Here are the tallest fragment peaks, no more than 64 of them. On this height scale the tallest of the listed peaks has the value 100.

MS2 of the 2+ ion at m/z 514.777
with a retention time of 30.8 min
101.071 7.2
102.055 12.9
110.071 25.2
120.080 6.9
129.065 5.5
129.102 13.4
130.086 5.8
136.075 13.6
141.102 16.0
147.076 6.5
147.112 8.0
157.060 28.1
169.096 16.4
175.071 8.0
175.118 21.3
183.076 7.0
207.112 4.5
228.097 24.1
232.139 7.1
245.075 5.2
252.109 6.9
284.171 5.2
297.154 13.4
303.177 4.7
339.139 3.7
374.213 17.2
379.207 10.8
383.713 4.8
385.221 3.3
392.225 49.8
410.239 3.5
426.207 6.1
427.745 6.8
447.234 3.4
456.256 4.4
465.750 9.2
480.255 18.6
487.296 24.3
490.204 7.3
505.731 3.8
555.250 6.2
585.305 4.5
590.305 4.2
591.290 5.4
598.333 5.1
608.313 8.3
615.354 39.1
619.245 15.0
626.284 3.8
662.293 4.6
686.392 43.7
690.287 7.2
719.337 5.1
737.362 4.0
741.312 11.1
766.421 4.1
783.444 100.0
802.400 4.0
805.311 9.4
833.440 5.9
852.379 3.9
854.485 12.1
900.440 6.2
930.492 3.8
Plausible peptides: {"SSAPAQLAQR": "near certain"}
Calculated monoisotopic mass: 1027.5411 Da | Share of listed intensity explained: 60% | Backbone bonds with an ion: 8 of 9 | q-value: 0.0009 | Measured neutral mass: 1027.539 Da
Identified fragments: {"101.071": "imm(Q)", "141.102": "int(AP-CO)", "147.076": "a2", "157.060": "b2-H2O", "169.096": "int(AP)", "175.071": "b2", "175.118": "y1", "228.097": "b3-H2O", "297.154": "int(PAQ)", "303.177": "y2", "374.213": "y3", "383.713": "y7-NH3^2+", "392.225": "y7^2+", "410.239": "int(PAQL)", "427.745": "y8^2+", "487.296": "y4", "598.333": "y5-NH3", "615.354": "y5", "686.392": "y6", "766.421": "y7-NH3", "783.444": "y7", "854.485": "y8"}

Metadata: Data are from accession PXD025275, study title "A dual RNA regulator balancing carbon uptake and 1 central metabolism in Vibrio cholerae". Sample from Vibrio cholerae O1 biovar El Tor str. N16961. Sample details: material: cell lysate immunoprecipitate; genotype: wild type with SPA-tagged vcdP over-expression plasmid; treatment: anti-FLAG pull-down; medium: LB; time: mid-log phase. Proteolysis: trypsin. Fragmentation was carried out by HCD, with Q Exactive Plus as the instrument.